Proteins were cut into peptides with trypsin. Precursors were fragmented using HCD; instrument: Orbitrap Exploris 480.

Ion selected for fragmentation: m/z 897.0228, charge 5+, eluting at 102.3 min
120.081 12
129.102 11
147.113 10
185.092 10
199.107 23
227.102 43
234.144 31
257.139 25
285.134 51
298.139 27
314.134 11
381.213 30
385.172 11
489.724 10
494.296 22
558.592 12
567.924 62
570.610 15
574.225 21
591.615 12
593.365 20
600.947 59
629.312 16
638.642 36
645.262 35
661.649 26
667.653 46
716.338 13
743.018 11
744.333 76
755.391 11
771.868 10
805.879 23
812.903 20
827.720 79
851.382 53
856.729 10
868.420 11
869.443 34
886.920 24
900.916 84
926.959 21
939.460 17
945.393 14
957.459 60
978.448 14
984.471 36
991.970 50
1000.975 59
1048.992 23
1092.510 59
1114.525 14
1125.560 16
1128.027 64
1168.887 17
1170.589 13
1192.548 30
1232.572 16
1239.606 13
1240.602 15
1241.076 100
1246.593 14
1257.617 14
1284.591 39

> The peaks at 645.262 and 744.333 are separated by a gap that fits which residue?
Here the gap is 99.071, a match for valine (V) with its residue mass of 99.068.

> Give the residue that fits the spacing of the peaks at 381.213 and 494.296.
Taking the difference yields 113.083, in agreement with leucine or isoleucine (L/I), residue mass 113.084.

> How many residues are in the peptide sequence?
It contains 39 residues.

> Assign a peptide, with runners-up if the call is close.
HFSSDAVPHPRFYC(cam)VLSPEASEDDLN(deam)RLDSVAC(cam)DVLFSK
Match probability: 0.95
Lower-ranked matches: none close

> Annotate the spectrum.
120.081	Imm-F
129.102	y(1)-H2O
147.113	y(1)
185.092	int(SP)
199.107	int(PE-CO)
227.102	int(PE)
234.144	y(2)
257.139	a(2)
285.134	b(2)
298.139	int(PEA)
314.134	int(SPE)
381.213	y(3)
385.172	int(SPEA)
489.724	b(9)++
494.296	y(4)
567.924	b(14)+++
574.225	b(5)
593.365	y(5)
600.947	b(15)+++
638.642	b(16)+++
645.262	b(6)
667.653	b(17)+++
716.338	a(7)
743.018	b(19)+++
744.333	b(7)
755.391	y(13)++
812.903	y(14)++
827.720	y(22)+++
851.382	b(14)++
856.729	y(23)+++
868.420	y(7)
869.443	y(15)++
900.916	b(15)++
926.959	y(16)++
939.460	y(8)
957.459	b(16)++
978.448	b(9)
984.471	y(17)++
991.970	b(17)-H2O++
1000.975	b(17)++
1048.992	y(18)++
1092.510	y(19)++
1125.560	y(10)
1128.027	y(20)++
1192.548	y(21)++
1232.572	y(22)-NH3++
1241.076	y(22)++
1246.593	y(32)+++
1284.591	y(23)++

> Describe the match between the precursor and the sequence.
With a calculated m/z of 897.0221, the error comes to +0.8 ppm.

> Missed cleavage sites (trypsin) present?
2, after R11 and R27.